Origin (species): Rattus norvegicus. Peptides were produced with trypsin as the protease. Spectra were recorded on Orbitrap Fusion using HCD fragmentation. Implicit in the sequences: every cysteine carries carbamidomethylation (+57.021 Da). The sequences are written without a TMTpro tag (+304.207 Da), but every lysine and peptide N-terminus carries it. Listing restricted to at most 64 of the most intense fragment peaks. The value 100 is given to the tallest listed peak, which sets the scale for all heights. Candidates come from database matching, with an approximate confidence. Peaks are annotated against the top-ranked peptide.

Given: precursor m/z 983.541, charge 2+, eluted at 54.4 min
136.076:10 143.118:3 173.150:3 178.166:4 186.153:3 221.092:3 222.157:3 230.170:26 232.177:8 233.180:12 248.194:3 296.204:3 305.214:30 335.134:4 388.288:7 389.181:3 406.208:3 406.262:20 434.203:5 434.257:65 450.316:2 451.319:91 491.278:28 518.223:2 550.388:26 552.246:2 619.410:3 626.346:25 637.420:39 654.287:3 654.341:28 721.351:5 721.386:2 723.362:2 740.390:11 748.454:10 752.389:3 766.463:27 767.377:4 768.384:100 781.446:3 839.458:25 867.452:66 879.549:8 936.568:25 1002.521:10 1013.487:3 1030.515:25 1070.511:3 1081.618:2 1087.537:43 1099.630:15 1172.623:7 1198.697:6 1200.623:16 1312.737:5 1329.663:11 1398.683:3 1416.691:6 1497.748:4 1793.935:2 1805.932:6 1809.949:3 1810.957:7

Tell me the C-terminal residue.
The residue is lysine (K).

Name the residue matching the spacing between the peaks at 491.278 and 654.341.
The gap equals 163.063 and corresponds to tyrosine (Y), which has a residue mass of 163.063.

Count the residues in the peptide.
12 amino acid residues.

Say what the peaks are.
- 136.076: Y immonium
- 221.092: int. GY
- 305.214: whole tag
- 335.134: int. GYN
- 406.262: a1
- 434.203: int. GYNV
- 434.257: b1
- 451.319: y1
- 491.278: b2
- 550.388: y2
- 619.410: y3-H2O
- 626.346: a3
- 637.420: y3
- 654.341: b3
- 740.390: a4
- 748.454: y4-H2O
- 766.463: y4
- 768.384: b4
- 839.458: a5
- 867.452: b5
- 879.549: y5
- 936.568: y6
- 1002.521: a6
- 1013.487: b6-NH3
- 1030.515: b6
- 1070.511: b7-NH3
- 1081.618: y7-H2O
- 1087.537: b7
- 1099.630: y7
- 1172.623: a8
- 1198.697: y8
- 1200.623: b8
- 1312.737: y9
- 1329.663: b9
- 1398.683: b10-H2O
- 1416.691: b10
- 1497.748: b11-H2O

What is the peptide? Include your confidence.
EGYNVYGIESVK
P(correct): 99%

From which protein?
Glutamate receptor 2 (Gria2, P19491), residues 871 to 882.

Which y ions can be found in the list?
y1, y2, y3, y4, y5, y6, y7, y8 and y9.

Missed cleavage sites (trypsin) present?
No, none.